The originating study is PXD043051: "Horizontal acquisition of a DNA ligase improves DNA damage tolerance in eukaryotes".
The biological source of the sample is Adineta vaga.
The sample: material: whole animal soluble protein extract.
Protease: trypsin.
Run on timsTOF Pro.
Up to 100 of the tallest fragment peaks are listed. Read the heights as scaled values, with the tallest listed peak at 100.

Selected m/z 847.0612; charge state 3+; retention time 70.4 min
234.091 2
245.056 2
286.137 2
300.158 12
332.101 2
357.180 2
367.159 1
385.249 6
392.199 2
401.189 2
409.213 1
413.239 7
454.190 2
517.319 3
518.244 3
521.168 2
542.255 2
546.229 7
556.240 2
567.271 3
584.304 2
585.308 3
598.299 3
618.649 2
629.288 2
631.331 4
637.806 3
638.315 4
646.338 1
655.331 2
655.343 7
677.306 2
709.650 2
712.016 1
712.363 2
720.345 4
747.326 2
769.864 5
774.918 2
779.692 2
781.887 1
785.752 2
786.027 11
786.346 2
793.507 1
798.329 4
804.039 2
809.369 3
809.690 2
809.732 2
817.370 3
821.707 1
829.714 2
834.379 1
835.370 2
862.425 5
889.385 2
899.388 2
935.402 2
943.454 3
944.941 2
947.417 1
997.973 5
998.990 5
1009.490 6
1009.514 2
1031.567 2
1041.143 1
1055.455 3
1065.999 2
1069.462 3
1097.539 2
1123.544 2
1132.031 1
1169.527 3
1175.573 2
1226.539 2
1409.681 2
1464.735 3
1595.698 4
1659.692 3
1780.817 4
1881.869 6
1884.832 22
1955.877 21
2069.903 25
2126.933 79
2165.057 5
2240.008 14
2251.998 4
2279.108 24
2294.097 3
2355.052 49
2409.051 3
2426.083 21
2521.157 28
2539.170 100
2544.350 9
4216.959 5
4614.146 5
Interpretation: IADLGNAC[Carbamidomethyl]WTYQHFTEDIQTR
Match confidence: very high
Chemical formula: C111H163N31O36S
Precursor mass error: +0.8 ppm
Neutral mass: 2538.162 Da
Residues whose order the peaks leave open: C8-W9, T10-Y11, Q12-H13, T15-D17, I18-R21
Fragment assignments:
mz,ion
517.32,y(4)
862.43,y(7)
1009.49,y(8)
637.81,y(10)++
769.86,y(12)++
1884.83,y(14)
1955.88,y(15)
2069.90,y(16)
2126.93,y(17)
2240.01,y(18)
2355.05,y(19)
2426.08,y(20)
809.37,y(20)+++
300.16,b(3)
413.24,b(4)
584.30,b(6)
655.34,b(7)
629.29,y(10)-NH3++
1055.46,y(17)-NH3++
1169.53,y(19)-NH3++
2409.05,y(20)-NH3
567.27,b(6)-NH3
638.32,b(7)-NH3
2539.17,p
286.14,DLG internal